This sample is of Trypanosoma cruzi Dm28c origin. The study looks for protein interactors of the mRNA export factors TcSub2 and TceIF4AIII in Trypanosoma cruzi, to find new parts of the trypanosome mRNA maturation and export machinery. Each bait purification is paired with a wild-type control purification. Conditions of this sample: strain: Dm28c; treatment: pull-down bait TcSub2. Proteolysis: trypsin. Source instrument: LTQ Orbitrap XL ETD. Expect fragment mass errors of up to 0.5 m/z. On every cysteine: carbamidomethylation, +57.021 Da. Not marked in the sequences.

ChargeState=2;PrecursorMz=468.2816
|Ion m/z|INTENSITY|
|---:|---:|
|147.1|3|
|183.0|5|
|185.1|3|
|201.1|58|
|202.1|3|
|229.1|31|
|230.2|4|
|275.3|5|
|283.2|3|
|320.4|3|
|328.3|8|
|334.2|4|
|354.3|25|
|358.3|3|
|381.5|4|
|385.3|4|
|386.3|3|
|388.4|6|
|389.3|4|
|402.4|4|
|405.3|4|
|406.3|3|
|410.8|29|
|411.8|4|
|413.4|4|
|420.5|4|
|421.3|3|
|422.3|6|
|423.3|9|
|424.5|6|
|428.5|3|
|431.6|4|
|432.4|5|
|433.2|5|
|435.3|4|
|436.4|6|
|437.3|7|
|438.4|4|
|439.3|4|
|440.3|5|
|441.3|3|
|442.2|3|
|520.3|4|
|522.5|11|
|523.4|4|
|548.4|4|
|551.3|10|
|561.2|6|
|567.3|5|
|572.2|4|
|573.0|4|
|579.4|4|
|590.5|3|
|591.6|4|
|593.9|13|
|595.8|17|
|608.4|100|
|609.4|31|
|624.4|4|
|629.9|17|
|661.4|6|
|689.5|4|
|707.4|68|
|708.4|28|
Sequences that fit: {"DLVGYLKK": "99%"}
Modified residues: none | Molecular formula: C44H74N10O12 | Monoisotopic mass: 934.5488 Da | Mass error: -0.1 ppm | Backbone bonds with an ion: 7 of 7 | Protein match: RNA helicase (TCDM_06371, V5BL56) | Position in protein: 483-490 | Protein's organism: Trypanosoma cruzi
Fragment matches: 147.1 (y1); 201.1 (a2); 229.1 (b2); 275.3 (y2); 328.3 (b3); 354.3 (y6^2+); 385.3 (b4); 388.4 (y3); 410.8 (y7^2+); 548.4 (b5); 551.3 (y4); 608.4 (y5); 609.4 (y5 isotope); 661.4 (b6); 707.4 (y6); 708.4 (y6 isotope)